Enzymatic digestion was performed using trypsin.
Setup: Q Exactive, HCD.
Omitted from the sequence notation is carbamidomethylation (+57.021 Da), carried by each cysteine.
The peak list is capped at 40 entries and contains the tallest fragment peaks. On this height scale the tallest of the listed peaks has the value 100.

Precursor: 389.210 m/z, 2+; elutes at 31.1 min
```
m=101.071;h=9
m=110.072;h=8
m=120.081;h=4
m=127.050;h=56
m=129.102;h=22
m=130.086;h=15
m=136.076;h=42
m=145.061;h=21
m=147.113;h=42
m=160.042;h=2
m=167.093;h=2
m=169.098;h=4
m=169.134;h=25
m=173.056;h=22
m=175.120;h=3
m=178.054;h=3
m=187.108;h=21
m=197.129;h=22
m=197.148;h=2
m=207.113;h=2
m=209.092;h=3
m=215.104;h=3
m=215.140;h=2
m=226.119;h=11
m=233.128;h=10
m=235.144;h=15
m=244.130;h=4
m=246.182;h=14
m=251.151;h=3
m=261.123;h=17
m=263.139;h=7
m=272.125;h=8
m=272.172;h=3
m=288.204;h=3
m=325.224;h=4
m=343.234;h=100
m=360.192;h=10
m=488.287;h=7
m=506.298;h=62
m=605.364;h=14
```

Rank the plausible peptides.
1. GDVYPVK (99%)

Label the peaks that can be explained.
147.113: y1
246.182: y2
343.234: y3
506.298: y4
605.364: y5
173.056: b2
272.125: b3
129.102: y1-H2O
130.086: y1-NH3
325.224: y3-H2O
488.287: y4-H2O
145.061: a2
244.130: a3
169.134: int PV-CO
187.108: int DV-CO
197.129: int PV
215.104: int DV
233.128: int YP-CO
235.144: int VY-CO
261.123: int YP
263.139: int VY
360.192: int VYP
136.076: imm(Y)

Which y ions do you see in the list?
y1, y2, y3, y4 and y5.

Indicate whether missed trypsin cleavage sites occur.
No, none.

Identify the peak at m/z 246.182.
Identity of m/z 246.182: y2 - the last 2 residues (VK), charge 1+.